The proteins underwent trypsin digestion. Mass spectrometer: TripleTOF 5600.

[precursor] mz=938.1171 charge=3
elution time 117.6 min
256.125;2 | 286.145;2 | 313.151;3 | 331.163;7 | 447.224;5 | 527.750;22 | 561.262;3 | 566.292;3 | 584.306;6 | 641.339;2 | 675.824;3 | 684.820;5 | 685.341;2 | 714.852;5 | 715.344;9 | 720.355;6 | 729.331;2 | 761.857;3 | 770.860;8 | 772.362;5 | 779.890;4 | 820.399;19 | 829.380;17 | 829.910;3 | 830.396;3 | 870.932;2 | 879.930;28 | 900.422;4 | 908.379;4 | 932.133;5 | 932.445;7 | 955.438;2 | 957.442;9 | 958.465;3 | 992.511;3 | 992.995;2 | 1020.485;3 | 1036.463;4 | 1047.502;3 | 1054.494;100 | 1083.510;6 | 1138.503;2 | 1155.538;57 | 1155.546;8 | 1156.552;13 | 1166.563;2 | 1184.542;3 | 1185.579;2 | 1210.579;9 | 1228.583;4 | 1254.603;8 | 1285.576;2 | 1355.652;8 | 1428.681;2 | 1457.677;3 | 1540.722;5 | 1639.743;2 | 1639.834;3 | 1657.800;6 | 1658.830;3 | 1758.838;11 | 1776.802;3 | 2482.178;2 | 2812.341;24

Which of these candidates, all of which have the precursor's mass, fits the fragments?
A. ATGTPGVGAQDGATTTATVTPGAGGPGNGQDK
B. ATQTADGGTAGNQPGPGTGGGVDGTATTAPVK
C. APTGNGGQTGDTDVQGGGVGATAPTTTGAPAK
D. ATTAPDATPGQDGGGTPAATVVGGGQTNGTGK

ATGTPGVGAQDGATTTATVTPGAGGPGNGQDK, option A.

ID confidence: very strong, 99%
Matched peaks: 313.151 (b4-H2O) | 331.163 (b4) | 447.224 (y4) | 527.750 (y12++) | 561.262 (y5) | 566.292 (b7-H2O) | 584.306 (b7) | 715.344 (y7) | 772.362 (y8) | 829.380 (y9) | 900.422 (y10) | 932.445 (p-NH3+++) | 955.438 (b11) | 957.442 (y11) | 1036.463 (y12-H2O) | 1054.494 (y12) | 1083.510 (b13) | 1138.503 (y13-NH3) | 1155.538 (y13) | 1155.546 (y26-H2O++) | 1156.552 (a14) | 1166.563 (b14-H2O) | 1184.542 (b14) | 1254.603 (y14) | 1285.576 (b15) | 1355.652 (y15) | 1457.677 (b17) | 1540.722 (b18-H2O) | 1657.800 (b19) | 1758.838 (b20) | 2482.178 (y28) | 2812.341 (p)